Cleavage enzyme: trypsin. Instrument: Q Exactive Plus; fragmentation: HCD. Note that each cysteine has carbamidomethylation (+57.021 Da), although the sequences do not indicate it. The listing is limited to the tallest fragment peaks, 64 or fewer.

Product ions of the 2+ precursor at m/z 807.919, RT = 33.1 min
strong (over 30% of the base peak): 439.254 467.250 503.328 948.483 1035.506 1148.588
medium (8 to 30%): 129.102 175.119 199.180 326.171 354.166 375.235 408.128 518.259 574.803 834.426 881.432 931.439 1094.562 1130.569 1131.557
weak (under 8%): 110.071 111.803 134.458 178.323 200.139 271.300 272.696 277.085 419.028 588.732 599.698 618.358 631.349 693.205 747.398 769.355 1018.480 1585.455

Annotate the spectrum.
175.119: y1, 375.235: y3, 503.328: y4, 618.358: y5, 747.398: y6, 834.426: y7, 948.483: y8, 1035.506: y9, 518.259: y9²⁺, 1148.588: y10, 574.803: y10²⁺, 631.349: y11²⁺, 354.166: b3, 467.250: b4, 931.439: y8-NH3, 1018.480: y9-NH3, 1130.569: y10-H2O, 1131.557: y10-NH3, 326.171: a3, 439.254: a4

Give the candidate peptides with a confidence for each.
(pyro)-QELILSNSEDKSIR (confidence 99%)

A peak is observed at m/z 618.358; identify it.
Peak m/z 618.358 -> y5: the last 5 residues (DKSIR), charge 1+.

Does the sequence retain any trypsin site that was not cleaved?
Yes, 1: after K11.

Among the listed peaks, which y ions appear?
y1, y3, y4, y5, y6, y7, y8, y9, y10 and y11.